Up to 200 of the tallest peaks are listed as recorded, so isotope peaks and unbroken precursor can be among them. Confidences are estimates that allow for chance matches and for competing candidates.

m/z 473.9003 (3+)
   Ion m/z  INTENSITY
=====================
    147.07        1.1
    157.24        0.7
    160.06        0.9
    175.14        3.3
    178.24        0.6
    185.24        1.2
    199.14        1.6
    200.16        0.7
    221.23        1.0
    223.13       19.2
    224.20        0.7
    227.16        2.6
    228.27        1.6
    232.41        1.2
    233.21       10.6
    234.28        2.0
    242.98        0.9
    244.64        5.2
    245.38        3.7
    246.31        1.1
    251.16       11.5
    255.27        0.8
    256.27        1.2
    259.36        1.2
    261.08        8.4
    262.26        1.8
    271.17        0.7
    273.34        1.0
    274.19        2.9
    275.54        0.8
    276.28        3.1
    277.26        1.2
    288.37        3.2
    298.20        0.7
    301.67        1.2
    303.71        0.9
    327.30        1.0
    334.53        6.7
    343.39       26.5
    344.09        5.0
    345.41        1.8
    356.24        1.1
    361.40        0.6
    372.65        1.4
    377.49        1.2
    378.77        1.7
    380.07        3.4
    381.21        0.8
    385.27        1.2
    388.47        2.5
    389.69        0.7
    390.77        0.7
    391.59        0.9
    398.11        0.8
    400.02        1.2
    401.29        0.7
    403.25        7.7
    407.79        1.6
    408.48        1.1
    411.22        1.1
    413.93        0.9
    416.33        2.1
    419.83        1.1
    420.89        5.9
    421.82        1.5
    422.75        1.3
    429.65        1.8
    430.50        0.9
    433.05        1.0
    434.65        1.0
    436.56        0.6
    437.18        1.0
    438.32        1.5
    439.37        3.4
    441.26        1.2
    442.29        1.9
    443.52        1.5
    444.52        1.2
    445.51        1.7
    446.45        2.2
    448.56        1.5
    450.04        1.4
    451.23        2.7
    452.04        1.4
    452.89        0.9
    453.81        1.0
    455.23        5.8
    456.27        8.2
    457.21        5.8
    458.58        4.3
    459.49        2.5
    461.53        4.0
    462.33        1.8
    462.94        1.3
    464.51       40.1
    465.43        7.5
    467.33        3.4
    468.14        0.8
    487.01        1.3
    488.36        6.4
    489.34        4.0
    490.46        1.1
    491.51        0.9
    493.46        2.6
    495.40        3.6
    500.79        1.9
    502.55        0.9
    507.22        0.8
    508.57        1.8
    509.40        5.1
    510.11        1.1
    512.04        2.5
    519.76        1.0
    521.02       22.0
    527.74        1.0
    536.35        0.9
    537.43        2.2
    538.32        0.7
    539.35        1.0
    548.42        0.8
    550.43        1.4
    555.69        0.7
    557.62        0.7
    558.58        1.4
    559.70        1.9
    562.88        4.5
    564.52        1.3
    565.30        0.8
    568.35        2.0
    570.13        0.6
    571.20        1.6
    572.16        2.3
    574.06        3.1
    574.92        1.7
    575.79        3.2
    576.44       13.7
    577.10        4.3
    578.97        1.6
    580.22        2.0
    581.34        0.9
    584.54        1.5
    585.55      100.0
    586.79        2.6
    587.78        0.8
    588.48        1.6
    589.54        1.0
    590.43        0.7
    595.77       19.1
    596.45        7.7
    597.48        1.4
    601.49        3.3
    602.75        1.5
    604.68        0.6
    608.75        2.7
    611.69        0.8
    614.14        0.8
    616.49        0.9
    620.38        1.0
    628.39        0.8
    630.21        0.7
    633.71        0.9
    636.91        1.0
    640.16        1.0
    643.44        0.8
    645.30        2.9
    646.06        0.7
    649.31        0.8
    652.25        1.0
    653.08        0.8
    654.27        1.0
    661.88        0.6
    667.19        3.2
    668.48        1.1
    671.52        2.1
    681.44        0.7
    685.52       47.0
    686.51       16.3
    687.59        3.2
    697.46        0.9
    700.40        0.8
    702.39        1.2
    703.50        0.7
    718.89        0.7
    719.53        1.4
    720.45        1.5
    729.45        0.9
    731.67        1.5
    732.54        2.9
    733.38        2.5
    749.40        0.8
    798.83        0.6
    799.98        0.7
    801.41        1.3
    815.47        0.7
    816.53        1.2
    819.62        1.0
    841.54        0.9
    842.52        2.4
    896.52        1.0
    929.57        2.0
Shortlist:
1. SYELSSHNVEVR - firm, 99%
Mods: none | Monoisotopic mass: 1418.6790 Da | Precursor error: +0.0 ppm | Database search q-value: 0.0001 | Precursor neutral mass: 1418.679 Da
Peak identities:
  585.55 y10²⁺
  464.51 y8²⁺
  521.02 y9²⁺
  223.13 a2
  576.44 y10-H2O²⁺
  251.16 b2
  233.21 b2-H2O
  403.25 y3
  420.89 y7²⁺
  509.40 b9²⁺
  380.07 b3
  175.14 y1
  274.19 y2
  580.22 b5
  581.34 b5 13C
  381.21 b3 13C

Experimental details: Organisms in this study: Bathymodiolus thermophilus and Bathymodiolus azoricus. The digesting enzyme was trypsin. Fragments were measured at unit resolution, so match them within 0.5 m/z.